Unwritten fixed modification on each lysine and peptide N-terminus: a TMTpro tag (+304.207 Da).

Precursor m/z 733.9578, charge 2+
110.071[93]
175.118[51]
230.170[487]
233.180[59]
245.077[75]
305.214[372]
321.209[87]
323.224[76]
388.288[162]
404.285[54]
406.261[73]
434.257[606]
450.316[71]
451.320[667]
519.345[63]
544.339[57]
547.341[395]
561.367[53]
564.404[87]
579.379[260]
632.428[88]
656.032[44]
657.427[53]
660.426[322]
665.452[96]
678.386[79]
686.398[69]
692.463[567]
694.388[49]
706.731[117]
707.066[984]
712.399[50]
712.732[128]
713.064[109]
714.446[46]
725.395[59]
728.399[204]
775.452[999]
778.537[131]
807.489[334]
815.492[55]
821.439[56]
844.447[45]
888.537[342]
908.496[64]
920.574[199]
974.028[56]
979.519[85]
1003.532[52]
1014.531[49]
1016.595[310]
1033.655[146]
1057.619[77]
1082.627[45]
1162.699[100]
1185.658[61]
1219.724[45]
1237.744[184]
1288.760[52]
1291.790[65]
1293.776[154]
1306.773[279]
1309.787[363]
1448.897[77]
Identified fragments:
- y1+, 451.320
- y2+, 579.379
- y3+, 692.463
- y4+, 807.489
- y5+, 920.574
- y6+, 1033.655
- b1+, 434.257
- b2+, 547.341
- b3+, 660.426
- b4+, 775.452
- b5+, 888.537
- b6+, 1016.595
- y2-H2O+, 561.367
- a1+, 406.261
- a2+, 519.345
- a3+, 632.428
- tag ion, 305.214
Leading candidate: ELLDLQK
Probability: 0.99
PTMs: only the fixed ones
Error: +0.6 ppm
Intensity explained: 51%
Bonds covered: 6 of 6
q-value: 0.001
Residues the ladder does not order: none

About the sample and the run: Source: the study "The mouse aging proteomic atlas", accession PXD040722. Organism: Mus musculus. Digestion was done with trypsin. MS/MS acquired on Orbitrap Fusion Lumos.